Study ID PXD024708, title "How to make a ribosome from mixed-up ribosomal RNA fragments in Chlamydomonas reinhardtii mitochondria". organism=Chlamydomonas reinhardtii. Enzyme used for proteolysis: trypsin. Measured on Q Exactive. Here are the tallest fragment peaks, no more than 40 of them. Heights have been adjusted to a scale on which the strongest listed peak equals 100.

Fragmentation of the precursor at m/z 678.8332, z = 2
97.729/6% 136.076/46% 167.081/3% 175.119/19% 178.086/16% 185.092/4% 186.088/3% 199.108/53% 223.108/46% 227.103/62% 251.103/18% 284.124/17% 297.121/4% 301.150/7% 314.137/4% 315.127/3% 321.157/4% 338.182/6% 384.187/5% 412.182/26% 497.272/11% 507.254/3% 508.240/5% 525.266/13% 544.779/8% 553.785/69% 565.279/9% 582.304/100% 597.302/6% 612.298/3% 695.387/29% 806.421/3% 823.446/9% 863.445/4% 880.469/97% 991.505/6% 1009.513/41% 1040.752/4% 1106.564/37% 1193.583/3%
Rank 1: YSPEGQLPFYR
How sure: confident, 99%
Alternatives: nothing close
PTMs: none | Molecular formula: C64H89N15O18 | Monoisotopic mass: 1355.6510 Da | Cleavages seen: 9 of 10 | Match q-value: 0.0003 | Protein's organism: Chlamydomonas reinhardtii | Stretches of unproven order: P8-F9
Identified fragments: 136.076 = imm. Y, 167.081 = internal SP-H2O, 175.119 = y1, 185.092 = internal SP, 186.088 = internal GQ, 199.108 = internal PE-CO, 223.108 = a2, 227.103 = internal PE, 251.103 = b2, 284.124 = internal PEG, 314.137 = internal SPE, 321.157 = y2-NH3, 338.182 = y2, 412.182 = internal PEGQ, 525.266 = internal PEGQL, 544.779 = y9-H2O++, 553.785 = y9++, 565.279 = y4-NH3, 582.304 = y4, 597.302 = y10++, 695.387 = y5, 806.421 = y6-NH3, 823.446 = y6, 863.445 = y7-NH3, 880.469 = y7, 991.505 = y8-H2O, 1009.513 = y8, 1106.564 = y9